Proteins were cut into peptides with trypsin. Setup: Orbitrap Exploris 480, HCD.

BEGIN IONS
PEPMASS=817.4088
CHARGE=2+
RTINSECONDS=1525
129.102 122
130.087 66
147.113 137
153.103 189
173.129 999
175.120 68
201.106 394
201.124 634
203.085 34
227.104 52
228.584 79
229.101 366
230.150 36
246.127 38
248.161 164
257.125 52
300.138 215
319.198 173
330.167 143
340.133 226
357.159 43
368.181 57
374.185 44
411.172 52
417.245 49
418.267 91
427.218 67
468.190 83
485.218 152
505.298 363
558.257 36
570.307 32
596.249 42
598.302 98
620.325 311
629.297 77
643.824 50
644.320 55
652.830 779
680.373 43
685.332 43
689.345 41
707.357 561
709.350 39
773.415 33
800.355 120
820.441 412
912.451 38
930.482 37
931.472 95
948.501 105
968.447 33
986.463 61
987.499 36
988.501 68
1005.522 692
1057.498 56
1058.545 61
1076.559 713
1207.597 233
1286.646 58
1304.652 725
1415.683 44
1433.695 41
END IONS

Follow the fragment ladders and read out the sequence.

Precursor m/z = 817.4088, charge = 2+, neutral mass = 1632.803 Da.

y ladder (C-terminus first), start = water + proton (19.018):
y1 147.113: +128.095 = K
y2 248.161: +101.048 = T
y3 319.198: +71.037 = A
y4 418.267: +99.069 = V
y5 505.298: +87.031 = S
y6 620.325: +115.027 = perhaps D
y7 707.357: +87.032 = S
y8 820.441: +113.084 = L/I
y9 948.501: +128.060 = Q
y10 1005.522: +57.021 = G
y11 1076.559: +71.037 = A
y12 1207.597: +131.038 = M
y13 1304.652: +97.055 = P
y14 1433.695: +129.043 = E
How far from the last y ion to MH+? 200.12 = maybe L/I + S, or T + V; order not shown

Start at 1.007 (a proton) and follow the b series from the N-terminus:
b2 201.124: +200.117 = maybe L/I + S, or T + V; order not shown
b3 330.167: +129.043 = E
b4 427.218: +97.051 = P
b5 558.257: +131.039 = M
b6 629.297: +71.040 = A

These steps get as far as [gap 200.117]EPMAGQLS[gap 115.027]SVATK, leaving the gaps open. Any L could be I.

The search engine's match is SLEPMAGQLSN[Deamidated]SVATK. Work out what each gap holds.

200.117 Da is SL, whose residues add up to 200.116.
115.027 Da is N[Deamidated], whose residues add up to 115.027.
The whole peptide comes to 1632.803 Da, against 1632.803 measured.

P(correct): 99%
Peak identities: 173.13 -> a_2; 652.83 -> y_13²⁺; 1304.65 -> y_13; 1076.56 -> y_11; 1005.52 -> y_10; 201.12 -> b_2; 707.36 -> y_7; 820.44 -> y_8; 201.11 -> int(PM-CO); 229.10 -> int(PM); 505.30 -> y_5; 620.33 -> y_6; 1207.60 -> y_12; 300.14 -> int(PMA); 319.20 -> y_3; 248.16 -> y_2; 485.22 -> int(PMAGQ); 330.17 -> b_3; 147.11 -> y_1; 129.10 -> y_1-H2O; 948.50 -> y_9; 598.30 -> int(PMAGQL); 931.47 -> y_9-NH3; 418.27 -> y_4; 629.30 -> b_6; 988.50 -> y_10-NH3; 427.22 -> b_4; 130.09 -> y_1-NH3; 1058.55 -> y_11-H2O; 1286.65 -> y_13-H2O; 644.32 -> y_13-NH3²⁺; 227.10 -> int(EP); 257.13 -> int(AGQ); 643.82 -> y_13-H2O²⁺; 1415.68 -> y_14-H2O; 357.16 -> int(PMAG); 1433.70 -> y_14; 689.35 -> y_7-H2O; 930.48 -> y_9-H2O; 230.15 -> y_2-H2O; 558.26 -> b_5; 203.09 -> int(MA)